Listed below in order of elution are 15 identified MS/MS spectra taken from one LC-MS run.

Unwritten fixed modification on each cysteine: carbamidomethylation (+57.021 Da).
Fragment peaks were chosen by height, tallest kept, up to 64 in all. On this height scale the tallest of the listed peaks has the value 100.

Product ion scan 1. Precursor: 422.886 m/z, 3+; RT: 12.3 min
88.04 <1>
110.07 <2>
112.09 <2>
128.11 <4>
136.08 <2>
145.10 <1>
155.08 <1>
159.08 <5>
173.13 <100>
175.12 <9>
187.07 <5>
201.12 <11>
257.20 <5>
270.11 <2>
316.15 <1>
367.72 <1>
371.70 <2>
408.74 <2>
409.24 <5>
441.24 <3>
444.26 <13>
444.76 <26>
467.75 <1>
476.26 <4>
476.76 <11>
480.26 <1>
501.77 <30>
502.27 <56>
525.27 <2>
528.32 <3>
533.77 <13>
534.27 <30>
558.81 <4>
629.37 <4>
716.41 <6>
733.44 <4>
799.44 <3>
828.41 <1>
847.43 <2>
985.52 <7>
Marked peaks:
- a2, 173.13
- y9-CH4SO++, 501.77
- y8-CH4SO++, 444.26
- y9++, 533.77
- b2, 201.12
- y1, 175.12
- y6-NH3, 716.41
- internal DA, 187.07
- internal DA-CO, 159.08
- y8++, 476.26
- y5-NH3, 629.37
- y4-NH3, 528.32
- imm(R-NH3), 112.09
- imm(D), 88.04
- b3, 316.15
Peptide candidates:
  SLDAM[Oxidation]STTLRR - very likely
Molecular formula: C50H91N17O19S

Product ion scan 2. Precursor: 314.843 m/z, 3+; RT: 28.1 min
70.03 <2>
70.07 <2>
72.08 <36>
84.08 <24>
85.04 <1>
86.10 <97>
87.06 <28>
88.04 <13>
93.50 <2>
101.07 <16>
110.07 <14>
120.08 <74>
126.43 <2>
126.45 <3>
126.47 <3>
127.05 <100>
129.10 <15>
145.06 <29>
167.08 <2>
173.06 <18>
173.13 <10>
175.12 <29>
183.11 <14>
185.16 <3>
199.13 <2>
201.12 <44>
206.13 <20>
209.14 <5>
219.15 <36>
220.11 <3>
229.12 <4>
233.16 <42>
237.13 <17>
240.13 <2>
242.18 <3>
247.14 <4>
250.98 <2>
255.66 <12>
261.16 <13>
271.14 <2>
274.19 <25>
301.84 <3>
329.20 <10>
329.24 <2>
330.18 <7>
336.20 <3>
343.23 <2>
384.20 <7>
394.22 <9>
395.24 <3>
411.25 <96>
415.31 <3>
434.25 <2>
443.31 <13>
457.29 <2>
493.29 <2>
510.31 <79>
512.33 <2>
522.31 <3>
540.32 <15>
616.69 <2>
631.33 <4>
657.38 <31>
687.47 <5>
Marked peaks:
- imm(L/I), 86.10
- y3, 411.25
- y4, 510.31
- imm(F), 120.08
- internal DL-CO, 201.12
- internal LF-CO, 233.16
- imm(V), 72.08
- y5, 657.38
- y1, 175.12
- a2, 145.06
- y2, 274.19
- y3++, 206.13
- b2, 173.06
- internal VH, 237.13
- imm(H), 110.07
- internal LF, 261.16
- imm(D), 88.04
- y4++, 255.66
- y5++, 329.20
- y3-NH3, 394.22
- internal FVH, 384.20
- internal VH-CO, 209.14
- internal DL, 229.12
- y4-NH3++, 247.14
- internal VHV, 336.20
- y4-NH3, 493.29
Peptide candidates:
  GDLFVHVR - near certain
Molecular formula: C43H67N13O11
Species: Sordaria macrospora

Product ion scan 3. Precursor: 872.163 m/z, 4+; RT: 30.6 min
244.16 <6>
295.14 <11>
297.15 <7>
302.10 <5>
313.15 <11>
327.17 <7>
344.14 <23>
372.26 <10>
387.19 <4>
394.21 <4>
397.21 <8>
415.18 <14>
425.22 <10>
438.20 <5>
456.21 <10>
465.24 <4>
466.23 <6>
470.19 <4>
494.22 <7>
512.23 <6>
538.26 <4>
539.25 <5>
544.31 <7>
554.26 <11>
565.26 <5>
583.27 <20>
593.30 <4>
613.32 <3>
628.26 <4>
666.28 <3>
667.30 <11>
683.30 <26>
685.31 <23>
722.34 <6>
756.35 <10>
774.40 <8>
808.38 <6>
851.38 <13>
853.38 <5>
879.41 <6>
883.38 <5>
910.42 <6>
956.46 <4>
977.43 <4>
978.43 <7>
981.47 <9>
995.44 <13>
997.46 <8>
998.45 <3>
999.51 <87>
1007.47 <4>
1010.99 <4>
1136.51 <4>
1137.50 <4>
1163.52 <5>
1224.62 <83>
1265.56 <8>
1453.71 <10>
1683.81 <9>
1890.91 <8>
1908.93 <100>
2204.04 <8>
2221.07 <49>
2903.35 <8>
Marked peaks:
- y17, 1908.93
- y9, 999.51
- y11, 1224.62
- y20, 2221.07
- internal PQAQEE, 683.30
- internal PQTETQ, 685.31
- b3, 344.14
- b6, 583.27
- b4, 415.18
- internal PSQ-H2O, 295.14
- internal PSQ, 313.15
- internal PQAQE, 554.26
- y13, 1453.71
- internal PQAQ, 425.22
- y3, 372.26
- internal PQTE, 456.21
- y15, 1683.81
- y17-H2O, 1890.91
- y26, 2903.35
- b12, 1265.56
- y20-NH3, 2204.04
- y7, 774.40
- y5, 544.31
- internal APQ, 297.15
- internal PQT, 327.17
- b5-H2O, 494.22
- y2, 244.16
- b8, 808.38
- b9, 879.41
- b5, 512.23
- internal DDA, 302.10
- b6-H2O, 565.26
- b10, 1007.47
- b11, 1136.51
- internal PQTEGD, 628.26
- internal PAPQ, 394.21
- a4, 387.19
- internal PAPQA, 465.24
Peptide candidates:
  LDDAPAPQAQEEPSQPQTETQPQPQTEGDKPK - near certain
Molecular formula: C146H229N41O58
Species: Sordaria macrospora

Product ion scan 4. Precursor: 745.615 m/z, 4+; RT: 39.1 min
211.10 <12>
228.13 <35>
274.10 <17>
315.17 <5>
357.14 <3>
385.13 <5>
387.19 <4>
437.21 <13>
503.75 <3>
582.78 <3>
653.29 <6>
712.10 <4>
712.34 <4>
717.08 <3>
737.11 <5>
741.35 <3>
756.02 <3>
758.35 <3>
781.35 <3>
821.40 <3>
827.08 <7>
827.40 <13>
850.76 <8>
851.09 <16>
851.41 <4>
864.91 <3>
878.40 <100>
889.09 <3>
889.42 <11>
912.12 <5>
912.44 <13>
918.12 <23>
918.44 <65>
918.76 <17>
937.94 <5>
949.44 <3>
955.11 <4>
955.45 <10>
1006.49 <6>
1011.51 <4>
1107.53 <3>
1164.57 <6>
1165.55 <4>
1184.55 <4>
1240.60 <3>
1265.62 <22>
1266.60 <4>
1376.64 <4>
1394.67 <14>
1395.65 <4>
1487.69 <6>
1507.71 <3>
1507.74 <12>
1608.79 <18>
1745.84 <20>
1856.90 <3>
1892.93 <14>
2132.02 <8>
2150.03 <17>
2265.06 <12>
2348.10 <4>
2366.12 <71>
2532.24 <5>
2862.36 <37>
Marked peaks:
- y7, 878.40
- y20, 2366.12
- y25-H2O, 2862.36
- b2, 228.13
- y24+++, 918.12
- y11, 1265.62
- y15, 1745.84
- y14, 1608.79
- y18, 2150.03
- internal SDA, 274.10
- y22+++ isotope, 851.09
- y16, 1892.93
- y12, 1394.67
- y3, 437.21
- y19, 2265.06
- y13, 1507.74
- y18-H2O, 2132.02
- y22+++, 850.76
- y21+++, 827.08
- y8, 1006.49
- y5, 653.29
- y10, 1164.57
- y22-H2O, 2532.24
- b3, 315.17
- y16-H2O++, 937.94
- y20-H2O, 2348.10
- y24++, 1376.64
- y8++, 503.75
- y9, 1107.53
- precursor-NH3++++, 741.35
- y6, 781.35
- y10++, 582.78
- y23+++, 889.09
- y15-NH3++, 864.91
Peptide candidates:
  VQSDALTDEKFHTIETGTKPQTDFDR - near certain
Molecular formula: C128H199N35O47
Species: Sordaria macrospora

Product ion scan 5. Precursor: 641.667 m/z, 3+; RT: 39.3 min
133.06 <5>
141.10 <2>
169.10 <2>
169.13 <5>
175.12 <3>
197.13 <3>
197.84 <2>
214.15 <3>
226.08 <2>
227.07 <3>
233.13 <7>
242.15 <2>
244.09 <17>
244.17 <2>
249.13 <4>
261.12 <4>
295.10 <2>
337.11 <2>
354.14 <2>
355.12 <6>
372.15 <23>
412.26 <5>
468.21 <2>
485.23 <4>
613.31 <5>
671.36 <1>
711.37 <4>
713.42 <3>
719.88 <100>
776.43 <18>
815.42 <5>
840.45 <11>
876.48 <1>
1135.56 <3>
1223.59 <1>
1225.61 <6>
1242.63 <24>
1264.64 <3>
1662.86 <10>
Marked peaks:
- y14++, 719.88
- y12, 1242.63
- b3, 372.15
- y15++, 776.43
- b2, 244.09
- y16++, 840.45
- y16-NH3, 1662.86
- y12-NH3, 1225.61
- b3-NH3, 355.12
- internal PV-CO, 169.13
- y12-NH3++, 613.31
- y8, 815.42
- b4, 485.23
- y14-NH3++, 711.37
- internal QL-CO, 214.15
- internal PV, 197.13
- b2-NH3, 227.07
- y1, 175.12
- b2-H2O, 226.08
- b3-H2O, 354.14
- internal QL, 242.15
- internal PA-CO, 141.10
- b4-NH3, 468.21
- internal PA, 169.10
- y13++, 671.36
Peptide candidates:
  DQQLPVPSSRPAGAMVNR - very likely
Molecular formula: C80H135N27O26S
Species: Sordaria macrospora

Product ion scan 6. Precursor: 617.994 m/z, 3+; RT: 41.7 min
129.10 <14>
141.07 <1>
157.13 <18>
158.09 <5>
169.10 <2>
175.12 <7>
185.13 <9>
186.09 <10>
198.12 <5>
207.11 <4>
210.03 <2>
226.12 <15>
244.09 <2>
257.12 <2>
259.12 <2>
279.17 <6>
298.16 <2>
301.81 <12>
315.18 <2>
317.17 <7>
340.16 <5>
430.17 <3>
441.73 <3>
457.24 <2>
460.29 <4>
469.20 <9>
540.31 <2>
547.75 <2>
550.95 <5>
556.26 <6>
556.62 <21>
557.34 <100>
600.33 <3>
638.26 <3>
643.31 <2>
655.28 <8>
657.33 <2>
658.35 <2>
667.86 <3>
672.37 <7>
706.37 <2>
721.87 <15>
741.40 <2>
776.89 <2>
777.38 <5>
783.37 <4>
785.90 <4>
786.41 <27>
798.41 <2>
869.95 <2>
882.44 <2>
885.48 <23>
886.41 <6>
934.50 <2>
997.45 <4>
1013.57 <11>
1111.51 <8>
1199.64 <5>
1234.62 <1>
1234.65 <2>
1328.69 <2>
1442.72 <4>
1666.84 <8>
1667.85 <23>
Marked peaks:
- y5, 557.34
- y7, 786.41
- y14, 1667.85
- y8, 885.48
- y14+++, 556.62
- a2, 157.13
- internal PQ, 226.12
- y12++, 721.87
- y9, 1013.57
- internal PQNE, 469.20
- b2, 185.13
- internal PQNEW, 655.28
- y1, 175.12
- y6, 672.37
- y5++, 279.17
- internal PQ-CO, 198.12
- y10, 1199.64
- y1-NH3, 158.09
- internal PQN, 340.16
- y13-NH3++, 777.38
- y13++, 785.90
- y4, 460.29
- y10++, 600.33
- internal NEW, 430.17
- internal NE, 244.09
- y13-H2O++, 776.89
- internal WK, 315.18
- y11, 1328.69
- y5-NH3, 540.31
- y15++, 869.95
- internal AP, 169.10
Peptide candidates:
  LAPQNEWKVNDPATLR - near certain
Molecular formula: C82H130N24O25
Species: Sordaria macrospora

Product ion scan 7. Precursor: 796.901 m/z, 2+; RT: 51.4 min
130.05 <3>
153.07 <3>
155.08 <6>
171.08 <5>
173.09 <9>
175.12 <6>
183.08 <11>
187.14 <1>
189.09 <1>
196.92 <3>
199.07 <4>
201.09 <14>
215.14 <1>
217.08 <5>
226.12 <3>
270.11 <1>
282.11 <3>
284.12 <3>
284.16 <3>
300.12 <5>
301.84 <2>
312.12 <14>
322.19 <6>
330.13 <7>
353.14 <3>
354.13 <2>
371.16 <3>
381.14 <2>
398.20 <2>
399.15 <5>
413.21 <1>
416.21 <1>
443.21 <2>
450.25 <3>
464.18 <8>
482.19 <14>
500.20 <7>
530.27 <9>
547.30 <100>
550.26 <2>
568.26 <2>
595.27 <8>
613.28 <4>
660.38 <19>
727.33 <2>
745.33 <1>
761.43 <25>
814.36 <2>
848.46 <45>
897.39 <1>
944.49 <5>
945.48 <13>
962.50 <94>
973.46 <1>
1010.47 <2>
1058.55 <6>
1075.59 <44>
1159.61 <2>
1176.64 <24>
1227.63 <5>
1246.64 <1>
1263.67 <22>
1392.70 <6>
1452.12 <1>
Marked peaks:
- y4, 547.30
- y8, 962.50
- y7, 848.46
- y9, 1075.59
- y6, 761.43
- y10, 1176.64
- y11, 1263.67
- y5, 660.38
- b3-H2O, 312.12
- b2, 201.09
- y8-NH3, 945.48
- b2-H2O, 183.08
- a2, 173.09
- y4-NH3, 530.27
- b5-H2O, 500.20
- b3, 330.13
- y2, 322.19
- y1, 175.12
- y8-H2O, 944.49
- internal ST-H2O, 171.08
- internal ES, 217.08
- b4-H2O, 399.15
- b6-H2O, 613.28
- internal ES-H2O, 199.07
- internal PQ, 226.12
- y3, 450.25
- y10-NH3, 1159.61
- b8-H2O, 814.36
- b7-H2O, 727.33
- internal TL-CO, 187.14
- internal ST, 189.09
- internal TL, 215.14
- internal STLN, 416.21
- y11-NH3, 1246.64
- b7, 745.33
Peptide candidates:
  EAESTLNSTLPQFR - near certain
Molecular formula: C68H109N19O25
Species: Sordaria macrospora

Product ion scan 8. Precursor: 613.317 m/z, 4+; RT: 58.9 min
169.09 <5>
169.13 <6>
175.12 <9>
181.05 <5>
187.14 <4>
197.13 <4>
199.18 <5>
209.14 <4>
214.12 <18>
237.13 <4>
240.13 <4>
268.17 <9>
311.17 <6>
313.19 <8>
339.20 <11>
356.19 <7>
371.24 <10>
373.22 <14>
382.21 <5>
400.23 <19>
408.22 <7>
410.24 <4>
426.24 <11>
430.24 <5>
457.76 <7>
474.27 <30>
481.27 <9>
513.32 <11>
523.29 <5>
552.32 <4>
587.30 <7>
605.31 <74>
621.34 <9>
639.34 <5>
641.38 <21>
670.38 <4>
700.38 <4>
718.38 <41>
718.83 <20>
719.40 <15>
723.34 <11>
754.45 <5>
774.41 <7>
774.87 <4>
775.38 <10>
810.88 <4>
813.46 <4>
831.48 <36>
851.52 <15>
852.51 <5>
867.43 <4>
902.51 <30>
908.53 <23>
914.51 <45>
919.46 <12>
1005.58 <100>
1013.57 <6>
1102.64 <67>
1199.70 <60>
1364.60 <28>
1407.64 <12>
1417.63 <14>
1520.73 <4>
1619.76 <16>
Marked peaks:
- y5, 605.31
- y7, 831.48
- y4, 474.27
- y8, 902.51
- b13, 1364.60
- b16, 1619.76
- b14-H2O, 1417.63
- y3, 373.22
- b8, 919.46
- b6, 723.34
- y1, 175.12
- y12-NH3++, 621.34
- internal GAIA, 313.19
- y5-H2O, 587.30
- y3-NH3, 356.19
- b2, 237.13
- b15++, 774.87
- y7-H2O, 813.46
- a2, 209.14
- y6-H2O, 700.38
Peptide candidates:
  HVKDQDPVTGDDGAIALIMTPTR - very likely
Molecular formula: C104H172N30O36S
Species: Sordaria macrospora
Looks chimeric with: AAAPAVASPPPGPLQLPQR/3 at m/z 613.35, with b3 214.12, b4 311.17, b5 382.21, y3 400.23, b6 481.27, y4 513.32, b8 639.34, y5 641.38, y6 754.45, y8 908.53, y9 1005.58, y10 1102.64

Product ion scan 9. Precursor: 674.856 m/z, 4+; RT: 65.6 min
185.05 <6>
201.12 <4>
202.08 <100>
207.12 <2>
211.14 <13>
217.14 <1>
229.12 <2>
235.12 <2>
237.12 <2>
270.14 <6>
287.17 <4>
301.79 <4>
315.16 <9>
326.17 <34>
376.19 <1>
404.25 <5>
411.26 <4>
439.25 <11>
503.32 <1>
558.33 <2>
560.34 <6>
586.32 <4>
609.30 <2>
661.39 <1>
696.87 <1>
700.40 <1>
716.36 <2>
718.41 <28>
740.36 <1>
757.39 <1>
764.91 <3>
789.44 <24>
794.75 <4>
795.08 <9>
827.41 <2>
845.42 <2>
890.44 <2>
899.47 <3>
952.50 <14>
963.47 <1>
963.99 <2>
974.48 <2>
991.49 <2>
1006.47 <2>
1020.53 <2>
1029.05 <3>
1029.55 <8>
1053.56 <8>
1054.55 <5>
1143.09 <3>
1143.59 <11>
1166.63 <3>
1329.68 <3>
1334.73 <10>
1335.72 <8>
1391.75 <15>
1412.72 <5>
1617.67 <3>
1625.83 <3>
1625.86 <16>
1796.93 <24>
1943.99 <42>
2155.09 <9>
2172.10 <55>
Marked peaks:
- b2, 202.08
- y21, 2172.10
- y19, 1943.99
- internal PLD, 326.17
- y7, 718.41
- y8, 789.44
- y18, 1796.93
- y16, 1625.86
- y14, 1391.75
- y9, 952.50
- internal LP, 211.14
- internal LPLD, 439.25
- y13, 1334.73
- y23+++ isotope, 795.08
- b3, 315.16
- y21-NH3, 2155.09
- y10, 1053.56
- y5, 560.34
- y3, 404.25
- y23+++, 794.75
- internal LD-CO, 201.12
- a3, 287.17
- internal PLDLF, 586.32
- y22++, 1143.09
- y20++, 1029.05
- precursor+++, 899.47
- y11, 1166.63
- b16-H2O, 1625.83
- y15++, 764.91
- internal PH, 235.12
- internal LD, 229.12
- internal PH-CO, 207.12
- y20-NH3++, 1020.53
- y19-NH3++, 963.99
- y6, 661.39
- internal DLF, 376.19
- y7-H2O, 700.40
- y4, 503.32
Peptide candidates:
  SNLPLDLFGNPHGPALTYAGTGVKEK - near certain
Molecular formula: C122H190N32O37
Species: Sordaria macrospora

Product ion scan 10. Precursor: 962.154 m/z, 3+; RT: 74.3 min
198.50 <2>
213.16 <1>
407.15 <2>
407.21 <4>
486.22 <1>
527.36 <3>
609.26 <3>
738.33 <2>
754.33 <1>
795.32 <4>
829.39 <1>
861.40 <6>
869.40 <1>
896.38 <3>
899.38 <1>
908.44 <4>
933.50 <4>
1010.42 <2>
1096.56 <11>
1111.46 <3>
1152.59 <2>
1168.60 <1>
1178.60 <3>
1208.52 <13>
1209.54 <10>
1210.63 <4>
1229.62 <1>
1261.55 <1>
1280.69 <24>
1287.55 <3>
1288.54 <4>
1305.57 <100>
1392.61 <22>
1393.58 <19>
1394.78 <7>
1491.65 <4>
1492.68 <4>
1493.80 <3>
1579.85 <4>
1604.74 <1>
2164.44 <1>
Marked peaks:
- y12, 1305.57
- b11, 1280.69
- y13, 1392.61
- y11, 1208.52
- b9, 1096.56
- y3, 407.21
- b8, 933.50
- y14, 1491.65
- b14, 1579.85
- y12-NH3, 1288.54
- y7, 795.32
- y5, 609.26
- y8, 896.38
- y10, 1111.46
- y12-H2O, 1287.55
- b5, 527.36
- y9, 1010.42
- internal YQD, 407.15
- y15, 1604.74
- internal LV, 213.16
- y16-H2O++, 829.39
Peptide candidates:
  KLVSVYQDYIALVSPPTNTGESDTMR - near certain
Molecular formula: C126H202N32O43S
Species: Sordaria macrospora

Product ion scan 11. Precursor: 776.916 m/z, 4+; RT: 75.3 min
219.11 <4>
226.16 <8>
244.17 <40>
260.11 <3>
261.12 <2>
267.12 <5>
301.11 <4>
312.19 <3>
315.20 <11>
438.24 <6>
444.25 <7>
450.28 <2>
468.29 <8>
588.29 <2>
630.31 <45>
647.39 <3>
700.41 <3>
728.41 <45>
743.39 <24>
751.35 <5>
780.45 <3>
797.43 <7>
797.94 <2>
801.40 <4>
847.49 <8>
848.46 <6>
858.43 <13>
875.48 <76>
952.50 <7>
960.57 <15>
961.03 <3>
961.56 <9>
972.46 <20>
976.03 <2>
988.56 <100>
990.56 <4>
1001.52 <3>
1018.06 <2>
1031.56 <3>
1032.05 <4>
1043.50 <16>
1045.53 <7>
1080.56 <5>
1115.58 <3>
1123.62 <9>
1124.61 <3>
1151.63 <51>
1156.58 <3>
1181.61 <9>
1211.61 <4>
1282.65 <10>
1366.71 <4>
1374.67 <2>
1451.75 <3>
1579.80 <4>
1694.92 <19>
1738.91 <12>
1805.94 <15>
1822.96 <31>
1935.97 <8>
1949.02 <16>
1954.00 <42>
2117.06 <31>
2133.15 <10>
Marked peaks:
- b8, 988.56
- b7, 875.48
- b9, 1151.63
- b6, 728.41
- y6, 630.31
- y18, 1954.00
- y2, 244.17
- y19, 2117.06
- y17, 1822.96
- y7, 743.39
- y9, 972.46
- y16, 1694.92
- b16, 1949.02
- y10, 1043.50
- a8, 960.57
- y17-NH3, 1805.94
- y8, 858.43
- b14, 1738.91
- y3, 315.20
- b18, 2133.15
- b10, 1282.65
- a9, 1123.62
- b20++, 1181.61
- y2-H2O, 226.16
- y18-H2O, 1935.97
- b4, 468.29
- a7, 847.49
- y15++, 797.43
- y4, 444.25
- b7++, 438.24
- y13, 1366.71
- internal AND, 301.11
- internal PLT, 312.19
- y11, 1156.58
- b17++, 1031.56
- y20++, 1115.58
- a6, 700.41
- internal PY, 261.12
- b4-H2O, 450.28
Peptide candidates:
  RPLTPYFLYMQTARPIIANDLGEEAPK - near certain
Molecular formula: C142H222N36O40S
Species: Sordaria macrospora

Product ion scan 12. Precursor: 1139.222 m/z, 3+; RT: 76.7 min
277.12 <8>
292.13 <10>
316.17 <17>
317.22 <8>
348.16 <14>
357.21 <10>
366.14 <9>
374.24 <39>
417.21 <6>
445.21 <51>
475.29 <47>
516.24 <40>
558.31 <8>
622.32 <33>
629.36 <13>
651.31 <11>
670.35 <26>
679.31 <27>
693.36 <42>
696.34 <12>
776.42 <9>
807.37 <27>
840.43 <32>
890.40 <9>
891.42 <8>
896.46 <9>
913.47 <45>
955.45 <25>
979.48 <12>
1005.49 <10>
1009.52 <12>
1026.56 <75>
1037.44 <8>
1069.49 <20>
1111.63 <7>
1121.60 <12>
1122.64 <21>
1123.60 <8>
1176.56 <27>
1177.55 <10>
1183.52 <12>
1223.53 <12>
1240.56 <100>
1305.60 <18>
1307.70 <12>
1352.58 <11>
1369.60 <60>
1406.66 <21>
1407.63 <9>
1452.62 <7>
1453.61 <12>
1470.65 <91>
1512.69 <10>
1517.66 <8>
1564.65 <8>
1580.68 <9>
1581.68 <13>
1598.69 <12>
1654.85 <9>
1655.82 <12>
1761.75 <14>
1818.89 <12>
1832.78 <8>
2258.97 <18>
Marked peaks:
- y12, 1240.56
- y14, 1470.65
- b10, 1026.56
- y13, 1369.60
- internal PAFE, 445.21
- y5, 475.29
- b9, 913.47
- y7, 693.36
- internal PAFEA, 516.24
- y4, 374.24
- y6, 622.32
- y8, 840.43
- internal PAFEAY, 679.31
- y12-CH4SO, 1176.56
- b6, 670.35
- y9, 955.45
- y14-CH4SO, 1406.66
- y10, 1069.49
- y13-CH4SO, 1305.60
- y21-H2O, 2258.97
- internal PAF, 316.17
- y16, 1761.75
- internal AFE, 348.16
- y7-CH4SO, 629.36
- y15-NH3, 1581.68
- y15, 1598.69
- b10-NH3, 1009.52
- y12-NH3, 1223.53
- y14-NH3, 1453.61
- y13-NH3, 1352.58
- b28-H2O++, 1512.69
- y4-NH3, 357.21
- internal YQ, 292.13
- y10-CH4SO, 1005.49
- y15-H2O, 1580.68
- y3, 317.22
- internal FE, 277.12
- y14-H2O, 1452.62
Peptide candidates:
  AKQENVSGVLLPAFEAYQTEGNNDFAM[Oxidation]TGLGK - near certain
Molecular formula: C149H231N39O51S
Species: Sordaria macrospora

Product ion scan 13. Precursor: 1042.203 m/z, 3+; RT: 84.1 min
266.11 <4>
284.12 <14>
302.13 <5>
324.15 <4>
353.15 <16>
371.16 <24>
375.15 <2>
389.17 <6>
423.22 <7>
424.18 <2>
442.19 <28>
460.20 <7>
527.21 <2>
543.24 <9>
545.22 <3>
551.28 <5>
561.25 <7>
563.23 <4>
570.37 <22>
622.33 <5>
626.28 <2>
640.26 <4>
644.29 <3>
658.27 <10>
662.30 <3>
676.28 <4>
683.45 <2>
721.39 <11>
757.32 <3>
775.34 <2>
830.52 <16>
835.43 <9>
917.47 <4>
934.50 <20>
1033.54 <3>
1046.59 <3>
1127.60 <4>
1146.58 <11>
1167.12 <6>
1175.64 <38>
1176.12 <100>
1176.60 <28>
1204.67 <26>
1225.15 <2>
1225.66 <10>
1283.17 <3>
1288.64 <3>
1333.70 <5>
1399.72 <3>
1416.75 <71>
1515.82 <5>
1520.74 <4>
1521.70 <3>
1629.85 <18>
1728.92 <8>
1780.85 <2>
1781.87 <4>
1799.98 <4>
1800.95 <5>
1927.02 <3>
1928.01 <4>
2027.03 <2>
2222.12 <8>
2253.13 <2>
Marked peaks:
- y13, 1416.75
- b5-H2O, 442.19
- y11, 1204.67
- b4-H2O, 371.16
- y5, 570.37
- y15, 1629.85
- y7, 830.52
- b3-H2O, 284.12
- b7-H2O, 658.27
- b6-H2O, 543.24
- y16, 1728.92
- b5, 460.20
- internal VPPE, 423.22
- b6, 561.25
- y22-NH3++, 1167.12
- b4, 389.17
- internal PPEVQ, 551.28
- b3, 302.13
- y14, 1515.82
- internal PPE, 324.15
- y18, 1928.01
- y17, 1799.98
- b7, 676.28
- y13-NH3, 1399.72
- y9, 1046.59
- y6, 683.45
- y23++, 1225.15
- internal SATD, 375.15
- b8, 775.34
Peptide candidates:
  [Acetyl]-ASTSATDVPPEVQAVNVPDGTTDFIPLRGK - near certain
Molecular formula: C136H218N36O48
Species: Sordaria macrospora

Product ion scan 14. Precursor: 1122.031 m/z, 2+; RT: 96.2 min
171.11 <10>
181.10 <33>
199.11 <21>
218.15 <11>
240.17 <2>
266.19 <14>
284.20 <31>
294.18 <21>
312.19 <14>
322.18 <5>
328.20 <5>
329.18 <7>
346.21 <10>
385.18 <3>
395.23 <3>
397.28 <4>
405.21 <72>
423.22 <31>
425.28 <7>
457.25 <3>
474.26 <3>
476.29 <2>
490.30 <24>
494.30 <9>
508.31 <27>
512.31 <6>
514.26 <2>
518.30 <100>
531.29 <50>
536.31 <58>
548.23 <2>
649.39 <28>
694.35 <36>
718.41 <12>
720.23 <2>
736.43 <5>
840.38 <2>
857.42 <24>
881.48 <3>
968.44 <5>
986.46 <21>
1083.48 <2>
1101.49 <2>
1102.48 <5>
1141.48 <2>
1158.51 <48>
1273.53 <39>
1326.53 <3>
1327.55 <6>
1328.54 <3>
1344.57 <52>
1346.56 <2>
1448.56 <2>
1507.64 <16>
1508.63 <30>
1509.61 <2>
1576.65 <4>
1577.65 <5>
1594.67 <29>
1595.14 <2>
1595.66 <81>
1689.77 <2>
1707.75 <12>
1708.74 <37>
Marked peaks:
- b5-H2O, 518.30
- b4-H2O, 405.21
- b5, 536.31
- y12, 1344.57
- y5, 531.29
- y10, 1158.51
- y11, 1273.53
- y6, 694.35
- internal PT-H2O, 181.10
- b4, 423.22
- y13 isotope, 1508.63
- y14, 1594.67
- b6, 649.39
- a5, 508.31
- y7, 857.42
- a3, 294.18
- internal PT, 199.11
- y8, 986.46
- y13, 1507.64
- internal IPT, 312.19
- y15, 1707.75
- b7-H2O, 718.41
- y2, 218.15
- y3, 346.21
- internal PT-CO, 171.11
- internal IPTI, 425.28
- y3-NH3, 329.18
- internal PTILS, 512.31
- y12-NH3, 1327.55
- y3-H2O, 328.20
- b3, 322.18
- b7, 736.43
- y14-NH3, 1577.65
- y8-H2O, 968.44
- y14-H2O, 1576.65
- y4, 474.26
- b8-H2O, 881.48
- a4, 395.23
- internal GQQA, 385.18
- y9, 1101.49
- y5-NH3, 514.26
- y9-H2O, 1083.48
- y10-NH3, 1141.48
Peptide candidates:
  [Gln->pyro-Glu]-QIPTILSYADGDEYYGQQAK - near certain
Molecular formula: C101H147N23O35
Species: Sordaria macrospora

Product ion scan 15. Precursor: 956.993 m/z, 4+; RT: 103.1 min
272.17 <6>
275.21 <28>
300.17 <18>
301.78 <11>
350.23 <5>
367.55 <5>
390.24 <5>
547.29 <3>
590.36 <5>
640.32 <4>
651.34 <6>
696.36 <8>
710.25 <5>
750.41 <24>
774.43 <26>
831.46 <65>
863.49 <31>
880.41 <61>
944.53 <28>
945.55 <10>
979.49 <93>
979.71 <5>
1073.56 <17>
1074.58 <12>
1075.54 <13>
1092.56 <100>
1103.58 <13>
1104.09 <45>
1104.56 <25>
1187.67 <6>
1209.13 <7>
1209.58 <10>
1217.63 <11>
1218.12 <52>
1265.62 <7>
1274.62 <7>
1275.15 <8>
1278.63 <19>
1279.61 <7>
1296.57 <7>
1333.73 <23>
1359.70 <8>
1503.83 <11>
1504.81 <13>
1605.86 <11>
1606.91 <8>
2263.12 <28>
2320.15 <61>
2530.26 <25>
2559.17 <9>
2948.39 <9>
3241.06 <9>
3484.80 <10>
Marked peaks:
- b10, 1092.56
- b9, 979.49
- y8, 831.46
- b8, 880.41
- y23, 2320.15
- y22, 2263.12
- y2, 275.21
- y9, 944.53
- y7, 774.43
- y25-NH3, 2530.26
- y12, 1333.73
- b11, 1278.63
- internal LW, 300.17
- y21++, 1103.58
- b10-NH3, 1075.54
- y24++, 1217.63
- y14, 1503.83
- b12++, 696.36
- y24-NH3++, 1209.13
- y25-NH3++, 1265.62
- internal PKNDPV, 651.34
- internal LW-CO, 272.17
- y3, 390.24
- y5, 590.36
Peptide candidates:
  NDPKNDPVVLWLNGGPGCSSLTGLFLELGPSSIDKK - very likely
Molecular formula: C170H270N44O54S
Species: Sordaria macrospora

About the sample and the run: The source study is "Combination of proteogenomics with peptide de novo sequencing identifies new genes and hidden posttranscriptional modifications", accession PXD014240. This sample is of Sordaria macrospora origin. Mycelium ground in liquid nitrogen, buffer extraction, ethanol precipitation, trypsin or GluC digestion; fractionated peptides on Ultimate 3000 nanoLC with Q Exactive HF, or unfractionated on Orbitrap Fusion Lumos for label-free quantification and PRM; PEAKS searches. The sample: strain: R19027 (wild type); genotype: wild type; genome: PRJNA391581; material: mycelium; time: 7 days; medium: BMM liquid medium; method: trypsin digestion, pH 8. The digestion used trypsin.